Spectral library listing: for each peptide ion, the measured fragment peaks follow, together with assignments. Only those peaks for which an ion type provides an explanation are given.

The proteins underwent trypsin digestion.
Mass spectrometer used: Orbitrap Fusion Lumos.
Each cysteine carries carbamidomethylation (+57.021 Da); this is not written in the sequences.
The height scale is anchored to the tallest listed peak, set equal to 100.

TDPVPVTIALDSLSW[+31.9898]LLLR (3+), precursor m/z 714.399
175.119 30 y1
217.082 21 b2
288.203 29 y2
298.176 14 int PVT
314.134 15 b3
393.250 15 int PVPV
401.287 13 y3
413.203 16 b4
482.297 14 int PVTIA
514.371 14 y4
710.371 11 b7
732.440 19 y5
819.471 100 y6
932.555 15 y7
1019.587 40 y8
1116.605 13 y9-H2O
1134.614 54 y9
1247.695 15 y10
1318.736 22 y11
Confidence in the match: highly likely